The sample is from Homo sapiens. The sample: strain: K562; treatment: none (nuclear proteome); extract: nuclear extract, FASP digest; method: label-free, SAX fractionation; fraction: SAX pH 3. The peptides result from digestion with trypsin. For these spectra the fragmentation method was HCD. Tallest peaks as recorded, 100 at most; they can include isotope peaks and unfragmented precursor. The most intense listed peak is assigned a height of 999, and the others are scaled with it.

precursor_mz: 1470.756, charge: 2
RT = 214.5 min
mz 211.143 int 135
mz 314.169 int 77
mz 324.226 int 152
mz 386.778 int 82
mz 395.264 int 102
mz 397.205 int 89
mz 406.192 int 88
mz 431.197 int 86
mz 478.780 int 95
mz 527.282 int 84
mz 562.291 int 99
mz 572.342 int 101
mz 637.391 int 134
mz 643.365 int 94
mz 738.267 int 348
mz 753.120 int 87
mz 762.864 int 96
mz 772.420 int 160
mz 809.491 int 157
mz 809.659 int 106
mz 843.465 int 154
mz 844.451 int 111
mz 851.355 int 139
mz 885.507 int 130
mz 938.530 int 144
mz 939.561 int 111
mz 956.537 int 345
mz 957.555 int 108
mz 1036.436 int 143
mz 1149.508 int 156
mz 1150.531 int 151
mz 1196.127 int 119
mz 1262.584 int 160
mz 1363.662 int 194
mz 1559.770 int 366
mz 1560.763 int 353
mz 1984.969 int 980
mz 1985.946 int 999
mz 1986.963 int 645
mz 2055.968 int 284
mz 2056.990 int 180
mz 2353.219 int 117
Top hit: IEAFTPLLAPAQEPVTLLGQIGC[Carbamidomethyl]DSN[Deamidated]GK, 90%
Molecular formula: C130H210N32O43S
Explained intensity: 54%
Cleavages seen: 13 of 27
Protein match: DNA polymerase alpha subunit B (POLA2, Q14181)
Protein positions: 237-264
Taxon: Homo sapiens
Measured neutral mass: 2939.497 Da
Order not fixed by the main ion series: I1-A3, F4-T5, P6-L7, P10-E13, P14-V15, G19-Q20, G22-D24, S25-K28
Ions assigned: PL internal 211.143; b3 314.169; PLL internal 324.226; PLLA internal 395.264; y4 406.192; b5 562.291; y7 738.267; b7 772.420; y8 851.355; b8 885.507; b9-H2O 938.530; b9 956.537; y10 1036.436; y11 1149.508; y12 1262.584; y13 1363.662; y15 1559.770; y15 M+1 1560.763; y19 1984.969; y20 2055.968